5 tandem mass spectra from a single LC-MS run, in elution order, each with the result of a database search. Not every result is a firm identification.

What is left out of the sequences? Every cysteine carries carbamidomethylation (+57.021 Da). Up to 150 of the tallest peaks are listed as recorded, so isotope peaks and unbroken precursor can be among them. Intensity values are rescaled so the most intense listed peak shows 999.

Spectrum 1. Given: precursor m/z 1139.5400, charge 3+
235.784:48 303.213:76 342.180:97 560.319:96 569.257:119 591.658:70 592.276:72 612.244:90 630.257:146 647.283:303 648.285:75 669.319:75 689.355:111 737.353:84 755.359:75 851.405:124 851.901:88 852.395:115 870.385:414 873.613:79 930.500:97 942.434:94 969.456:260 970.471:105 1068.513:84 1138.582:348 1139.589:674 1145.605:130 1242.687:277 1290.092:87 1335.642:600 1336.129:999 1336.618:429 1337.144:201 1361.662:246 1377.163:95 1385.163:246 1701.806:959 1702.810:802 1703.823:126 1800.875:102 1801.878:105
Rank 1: SSMQNVVPIGEGDSVDVPQDSESQLQEQEKR via the M+1 peak [strong]
Chemical formula: C139H227N41O57S | From protein: Pleckstrin homology domain-containing family A member 6 (PLEKHA6, Q9Y2H5) | Protein's organism: Homo sapiens
Fragment assignments: 303.213 y2+, 342.180 int QNV, 560.319 y4+, 569.257 int PIGEGD, 630.257 b6-NH3+, 647.283 b6+, 648.285 b6+ M+1, 689.355 y5+, 851.405 y14++, 851.901 y14++ M+1, 930.500 y7+, 1145.605 y9+, 1335.642 y24++, 1361.662 y11+, 1385.163 y25++, 1701.806 y14+, 1702.810 y14+ M+1, 1703.823 y14+ M+2, 1800.875 y15+, 1801.878 y15+ M+1

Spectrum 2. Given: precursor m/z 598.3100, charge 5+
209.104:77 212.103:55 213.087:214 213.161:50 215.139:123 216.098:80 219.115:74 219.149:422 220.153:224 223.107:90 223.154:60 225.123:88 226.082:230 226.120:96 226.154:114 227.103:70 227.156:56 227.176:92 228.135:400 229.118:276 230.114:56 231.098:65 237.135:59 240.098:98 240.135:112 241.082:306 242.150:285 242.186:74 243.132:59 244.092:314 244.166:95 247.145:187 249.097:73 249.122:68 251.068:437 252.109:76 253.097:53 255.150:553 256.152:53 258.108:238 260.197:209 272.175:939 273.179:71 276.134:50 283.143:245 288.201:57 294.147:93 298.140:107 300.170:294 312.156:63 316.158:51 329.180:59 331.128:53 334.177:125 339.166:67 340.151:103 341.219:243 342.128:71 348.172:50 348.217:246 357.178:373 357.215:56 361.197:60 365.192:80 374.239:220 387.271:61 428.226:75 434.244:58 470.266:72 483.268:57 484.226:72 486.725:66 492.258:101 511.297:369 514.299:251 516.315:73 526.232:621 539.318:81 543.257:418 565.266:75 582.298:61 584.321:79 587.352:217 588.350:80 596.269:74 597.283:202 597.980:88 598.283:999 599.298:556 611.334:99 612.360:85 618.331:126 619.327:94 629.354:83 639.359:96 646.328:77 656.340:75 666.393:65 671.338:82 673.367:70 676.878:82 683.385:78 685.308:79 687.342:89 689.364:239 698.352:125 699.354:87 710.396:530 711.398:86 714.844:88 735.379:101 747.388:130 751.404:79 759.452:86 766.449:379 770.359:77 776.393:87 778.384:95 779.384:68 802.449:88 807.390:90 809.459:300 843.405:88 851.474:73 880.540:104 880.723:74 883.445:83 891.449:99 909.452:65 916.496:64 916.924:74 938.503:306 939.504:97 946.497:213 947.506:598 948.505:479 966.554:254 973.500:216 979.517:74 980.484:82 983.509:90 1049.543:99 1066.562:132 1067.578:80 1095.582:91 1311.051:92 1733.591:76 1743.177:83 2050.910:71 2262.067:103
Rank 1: WLQDLQEENESLKAHVQEVAQHNLK via the M+1 peak [moderate] / WLQDLQEEN(+0.98)ESLKAHVQEVAQHNLK [very weak]
From protein: Kinectin (KTN1, Q86UP2) | Protein's organism: Homo sapiens
Fragment assignments under the best match: 242.186 y2-H2O+, 260.197 y2+, 272.175 a2+, 273.179 a2+ M+1, 300.170 b2+, 357.178 int LQD, 357.215 y3-NH3+, 365.192 int HVQ, 374.239 y3+, 428.226 b3+, 511.297 y4+, 526.232 b4-NH3+, 543.257 b4+, 639.359 y5+, 656.340 b5+, 710.396 y6+, 711.398 y6+ M+1, 751.404 y13++, 807.390 b13++, 809.459 y7+, 851.474 y15++, 938.503 y8+, 939.504 y8+ M+1, 1049.543 y9-NH3+, 1066.562 y9+

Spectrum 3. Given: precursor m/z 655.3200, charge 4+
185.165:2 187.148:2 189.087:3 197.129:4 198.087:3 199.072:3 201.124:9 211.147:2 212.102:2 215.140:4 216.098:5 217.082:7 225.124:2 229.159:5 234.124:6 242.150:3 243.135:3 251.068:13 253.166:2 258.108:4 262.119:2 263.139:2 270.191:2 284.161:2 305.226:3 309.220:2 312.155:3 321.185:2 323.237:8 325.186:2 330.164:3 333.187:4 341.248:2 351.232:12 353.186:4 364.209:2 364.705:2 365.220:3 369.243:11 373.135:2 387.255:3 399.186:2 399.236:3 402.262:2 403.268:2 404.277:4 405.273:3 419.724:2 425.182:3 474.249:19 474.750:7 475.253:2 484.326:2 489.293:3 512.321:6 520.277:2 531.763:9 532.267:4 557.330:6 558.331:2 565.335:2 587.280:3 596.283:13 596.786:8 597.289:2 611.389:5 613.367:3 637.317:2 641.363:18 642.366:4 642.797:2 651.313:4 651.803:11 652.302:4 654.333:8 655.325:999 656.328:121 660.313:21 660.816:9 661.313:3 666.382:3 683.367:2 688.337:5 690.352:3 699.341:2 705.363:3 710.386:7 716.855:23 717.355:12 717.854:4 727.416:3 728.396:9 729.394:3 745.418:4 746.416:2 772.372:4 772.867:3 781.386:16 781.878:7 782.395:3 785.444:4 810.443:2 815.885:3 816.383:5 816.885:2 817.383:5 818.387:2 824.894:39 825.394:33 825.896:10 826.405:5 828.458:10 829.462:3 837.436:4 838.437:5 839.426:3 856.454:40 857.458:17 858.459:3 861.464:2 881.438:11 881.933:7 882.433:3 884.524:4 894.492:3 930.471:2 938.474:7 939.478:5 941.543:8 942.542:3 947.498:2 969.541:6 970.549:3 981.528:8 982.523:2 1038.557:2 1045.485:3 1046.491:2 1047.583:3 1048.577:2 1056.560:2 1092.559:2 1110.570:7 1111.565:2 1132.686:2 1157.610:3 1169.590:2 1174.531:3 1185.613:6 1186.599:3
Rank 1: IRELESQISELQEDLESERASR via the M+1 peak [strong]
Chemical formula: C107H181N33O43 | From protein: Myosin-9 (MYH9, P35579) | Protein's organism: Homo sapiens
Fragment assignments: 189.087 int ES-CO, 198.087 int SQ-H2O, 199.072 int ES-H2O, 201.124 int IS, 215.140 int EL-CO, 216.098 int SQ, 217.082 int ES, 225.124 int EL-H2O, 242.150 int QI, 243.135 int EL, 253.166 b2-NH3+, 258.108 int QE, 270.191 b2+, 312.155 int LES-H2O, 321.185 b5++, 330.164 int LES, 333.187 y3+, 353.186 y6++, 364.705 b6++, 373.135 int QED, 399.236 b3+, 419.724 b7-H2O++, 474.249 y8++, 474.750 y8++ M+1, 475.253 y8++ M+2, 484.326 a4+, 489.293 y4+, 512.321 b4+, 520.277 b9-NH3++, 531.763 y9++, 532.267 y9++ M+1, 587.280 y10-H2O++, 596.283 y10++, 596.786 y10++ M+1, 597.289 y10++ M+2, 613.367 a5+, 641.363 b5+, 642.366 b5+ M+1, 651.313 y11-H2O++, 651.803 y11-NH3++, 652.302 y11-NH3++ M+1, 660.313 y11++, 660.816 y11++ M+1, 661.313 y11++ M+2, 688.337 y6-NH3+, 705.363 y6+, 710.386 b6-H2O+, 716.855 y12++, 717.355 y12++ M+1, 717.854 y12++ M+2, 728.396 b6+, 729.394 b6+ M+1, 772.372 y13-H2O++, 781.386 y13++, 815.885 y14-H2O++, 816.383 y14-H2O++ M+1, 816.885 y14-H2O++ M+2, 824.894 y14++, 825.394 y14++ M+1, 825.896 y14++ M+2, 826.405 y14++ M+3, 828.458 a7+, 829.462 a7+ M+1, 838.437 b7-H2O+, 839.426 b7-NH3+, 856.454 b7+, 857.458 b7+ M+1, 858.459 b7+ M+2, 881.438 y15++, 881.933 y15++ M+1, 882.433 y15++ M+2, 930.471 y8-NH3+, 941.543 a8+, 942.542 a8+ M+1, 947.498 y8+, 969.541 b8+, 970.549 b8+ M+1, 1038.557 b9-H2O+, 1045.485 y9-NH3+, 1046.491 y9-NH3+ M+1, 1056.560 b9+, 1157.610 a10+, 1169.590 b20-H2O++, 1174.531 y10-NH3+, 1185.613 b10+

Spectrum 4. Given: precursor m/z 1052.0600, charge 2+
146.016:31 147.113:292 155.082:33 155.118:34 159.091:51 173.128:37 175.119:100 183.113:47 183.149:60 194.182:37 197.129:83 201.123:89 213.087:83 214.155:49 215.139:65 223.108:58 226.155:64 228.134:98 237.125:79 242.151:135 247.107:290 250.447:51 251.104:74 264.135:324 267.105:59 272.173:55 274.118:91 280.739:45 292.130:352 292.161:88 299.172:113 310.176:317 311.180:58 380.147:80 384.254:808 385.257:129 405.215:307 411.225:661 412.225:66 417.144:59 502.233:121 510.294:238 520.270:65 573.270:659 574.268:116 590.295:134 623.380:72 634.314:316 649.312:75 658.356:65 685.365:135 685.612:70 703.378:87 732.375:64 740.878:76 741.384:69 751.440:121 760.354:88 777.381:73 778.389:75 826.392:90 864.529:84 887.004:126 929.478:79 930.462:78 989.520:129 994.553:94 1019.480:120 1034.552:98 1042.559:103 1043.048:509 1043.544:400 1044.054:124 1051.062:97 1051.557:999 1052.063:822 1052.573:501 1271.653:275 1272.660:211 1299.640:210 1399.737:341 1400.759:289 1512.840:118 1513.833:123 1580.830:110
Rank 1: QYINAIKDYELQLVTYK via the M+1 peak [strong]
Chemical formula: C98H152N22O29 | From protein: Plectin (PLEC, Q15149) | Protein's organism: Homo sapiens
Fragment assignments: 147.113 y1+, 173.128 int VT-CO, 183.113 int VT-H2O, 201.123 int VT, 214.155 int LQ-CO, 228.134 int IN, 242.151 int LQ, 264.135 a2+, 274.118 b2-H2O+, 292.130 b2+, 299.172 int INA, 310.176 y2+, 311.180 y2+ M+1, 405.215 b3+, 411.225 y3+, 412.225 y3+ M+1, 502.233 b4-NH3+, 510.294 y4+, 573.270 b5-NH3+, 574.268 b5-NH3+ M+1, 590.295 b5+, 623.380 y5+, 685.365 b6-H2O+, 703.378 b6+, 751.440 y6+, 864.529 y7+, 929.478 b8-NH3+, 1042.559 parent-H2O++, 1043.048 parent-NH3++, 1043.544 parent-NH3++ M+1, 1044.054 parent-NH3++ M+2, 1271.653 y10+, 1272.660 y10+ M+1, 1399.737 y11+, 1512.840 y12+, 1513.833 y12+ M+1

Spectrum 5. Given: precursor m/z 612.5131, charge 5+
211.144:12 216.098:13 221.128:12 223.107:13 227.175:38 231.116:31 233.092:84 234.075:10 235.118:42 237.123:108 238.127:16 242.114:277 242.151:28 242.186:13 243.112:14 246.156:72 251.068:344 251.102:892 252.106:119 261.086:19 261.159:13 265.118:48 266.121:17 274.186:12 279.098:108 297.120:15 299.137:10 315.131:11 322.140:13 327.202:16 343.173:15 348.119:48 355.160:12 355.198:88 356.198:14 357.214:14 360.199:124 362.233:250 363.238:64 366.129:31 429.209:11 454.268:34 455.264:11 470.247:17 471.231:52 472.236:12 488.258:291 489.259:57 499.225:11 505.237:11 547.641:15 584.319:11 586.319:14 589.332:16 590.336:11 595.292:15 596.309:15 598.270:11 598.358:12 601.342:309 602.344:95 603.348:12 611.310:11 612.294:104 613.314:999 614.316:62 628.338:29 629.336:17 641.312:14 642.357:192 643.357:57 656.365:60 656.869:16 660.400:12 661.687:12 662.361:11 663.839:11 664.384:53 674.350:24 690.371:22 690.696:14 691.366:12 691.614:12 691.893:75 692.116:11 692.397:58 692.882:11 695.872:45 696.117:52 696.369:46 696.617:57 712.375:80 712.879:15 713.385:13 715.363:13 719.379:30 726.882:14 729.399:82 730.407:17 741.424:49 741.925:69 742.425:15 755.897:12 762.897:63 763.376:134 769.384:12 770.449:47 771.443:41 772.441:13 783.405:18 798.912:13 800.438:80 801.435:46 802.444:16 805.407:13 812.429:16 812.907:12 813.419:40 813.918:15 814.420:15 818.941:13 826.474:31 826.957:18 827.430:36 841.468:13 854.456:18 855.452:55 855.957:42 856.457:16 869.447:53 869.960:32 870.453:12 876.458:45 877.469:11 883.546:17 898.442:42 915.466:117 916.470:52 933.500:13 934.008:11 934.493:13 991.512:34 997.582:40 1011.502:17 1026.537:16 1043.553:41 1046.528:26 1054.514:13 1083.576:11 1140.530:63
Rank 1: DYSAYYRQIEELRSQIKDAQLQNAR [strong]
Chemical formula: C132H208N40O44 | From protein: Keratin, type I cytoskeletal 20 (KRT20, P35900) | Protein's organism: Homo sapiens
Fragment assignments: 216.098 int SQ, 242.151 int QI, 242.186 int IK, 246.156 y2+, 251.102 a2+, 252.106 a2+ M+1, 261.086 b2-H2O+, 279.098 b2+, 315.131 int DAQ, 322.140 int YSA, 343.173 y3-NH3+, 348.119 b3-H2O+, 357.214 int IKD, 360.199 y3+, 366.129 b3+, 470.247 y4-H2O+, 471.231 y4-NH3+, 472.236 y4-NH3+ M+1, 488.258 y4+, 489.259 y4+ M+1, 547.641 y14+++, 584.319 y5-NH3+, 601.342 y5+, 602.344 y5+ M+1, 603.348 y5+ M+2, 712.375 y6-NH3+, 715.363 b17+++, 729.399 y6+, 730.407 y6+ M+1, 783.405 y7-NH3+, 800.438 y7+, 801.435 y7+ M+1, 802.444 y7+ M+2, 898.442 y8-NH3+, 915.466 y8+, 916.470 y8+ M+1, 1026.537 y9-NH3+, 1043.553 y9+

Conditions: Sample origin: Homo sapiens. Conditions of this sample: material: colon mucosa biopsy (sigmoid); clinical group: ulcerative colitis (non-inflamed tissue); method: nanoLC C18, Q Exactive Plus, positive DDA, label-free. The protease used was trypsin. The method of fragmentation was HCD.